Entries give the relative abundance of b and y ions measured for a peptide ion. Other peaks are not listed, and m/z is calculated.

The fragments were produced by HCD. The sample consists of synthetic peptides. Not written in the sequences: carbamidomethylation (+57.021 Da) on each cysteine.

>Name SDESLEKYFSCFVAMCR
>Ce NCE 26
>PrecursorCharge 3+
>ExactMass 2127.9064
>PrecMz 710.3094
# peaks
* (175.119,12) (y1+)
* (203.066,23) (b2+)
* (332.109,7) (b3+)
* (335.150,6) (y2+)
* (466.190,39) (y3+)
* (537.227,100) (y4+)
* (636.296,60) (y5+)
* (734.830,8) (y11++)
* (747.316,10) (b12++)
* (783.364,36) (y6+)
* (799.352,20) (y12++)
* (855.894,9) (y13++)
* (899.410,24) (y14++)
* (952.426,11) (b8+)
* (963.931,12) (y15++)
* (1030.427,11) (y8+)
* (1099.494,10) (b9+)

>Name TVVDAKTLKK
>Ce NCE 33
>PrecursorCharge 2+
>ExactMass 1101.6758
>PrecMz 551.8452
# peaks
* (147.113,14) (y1+)
* (201.123,67) (b2+)
* (275.208,6) (y2+)
* (300.192,4) (b3+)
* (344.739,7) (y6++)
* (388.292,4) (y3+)
* (402.253,8) (y7++)
* (415.219,4) (b4+)
* (451.787,44) (y8++)
* (486.256,2) (b5+)
* (489.340,12) (y4+)
* (501.321,10) (y9++)
* (614.351,2) (b6+)
* (617.434,8) (y5+)
* (688.472,23) (y6+)
* (715.398,4) (b7+)
* (803.499,52) (y7+)
* (828.483,3) (b8+)
* (902.567,100) (y8+)
* (956.578,2) (b9+)
* (1001.635,2) (y9+)

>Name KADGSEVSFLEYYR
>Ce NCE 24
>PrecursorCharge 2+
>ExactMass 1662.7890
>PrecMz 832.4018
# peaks
* (175.119,22) (y1+)
* (200.139,30) (b2+)
* (315.166,69) (b3+)
* (338.182,11) (y2+)
* (372.188,8) (b4+)
* (459.220,14) (b5+)
* (501.246,45) (y3+)
* (588.262,29) (b6+)
* (630.288,27) (y4+)
* (687.331,53) (b7+)
* (743.372,24) (y5+)
* (768.354,9) (y13++)
* (774.363,17) (b8+)
* (890.441,39) (y6+)
* (921.431,13) (b9+)
* (977.473,100) (y7+)
* (1034.515,13) (b10+)
* (1076.541,58) (y8+)
* (1163.558,26) (b11+)
* (1205.584,31) (y9+)
* (1292.616,18) (y10+)
* (1326.621,8) (b12+)
* (1349.637,73) (y11+)
* (1464.664,70) (y12+)
* (1489.685,9) (b13+)
* (1535.701,71) (y13+)